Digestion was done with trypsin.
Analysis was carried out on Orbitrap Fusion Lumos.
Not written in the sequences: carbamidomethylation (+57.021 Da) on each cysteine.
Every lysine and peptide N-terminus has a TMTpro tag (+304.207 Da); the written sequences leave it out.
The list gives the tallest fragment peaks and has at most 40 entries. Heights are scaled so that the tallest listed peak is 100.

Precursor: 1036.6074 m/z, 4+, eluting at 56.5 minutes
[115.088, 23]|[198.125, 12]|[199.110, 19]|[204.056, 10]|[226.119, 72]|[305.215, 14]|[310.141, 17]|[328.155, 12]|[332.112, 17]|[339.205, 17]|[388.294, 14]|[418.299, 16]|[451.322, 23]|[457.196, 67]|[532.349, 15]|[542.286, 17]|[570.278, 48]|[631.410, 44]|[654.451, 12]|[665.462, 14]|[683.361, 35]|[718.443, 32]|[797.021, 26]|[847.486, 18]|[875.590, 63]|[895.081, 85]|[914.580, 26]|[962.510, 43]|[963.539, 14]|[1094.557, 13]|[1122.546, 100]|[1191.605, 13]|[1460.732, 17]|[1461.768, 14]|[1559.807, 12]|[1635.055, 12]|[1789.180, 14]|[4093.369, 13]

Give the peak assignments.
198.13 int. PQ-CO | 199.11 int. PT | 226.12 int. PQ | 305.22 cleaved tag | 332.11 int. SED | 339.21 int. PQL | 418.30 b1 | 451.32 y1 | 457.20 int. PTEE | 532.35 b2 | 570.28 int. PTEEI | 631.41 b3 | 654.45 y6++ | 683.36 int. PTEEIL | 718.44 b4 | 797.02 y9++ | 847.49 b5 | 875.59 y5 | 895.08 y11++ | 962.51 b6 | 1094.56 a7 | 1122.55 b7 | 1460.73 b10 | 1559.81 b11

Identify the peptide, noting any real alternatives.
INVSEDCPQLVPTEEILIPVGEVKPITLK, probability 99%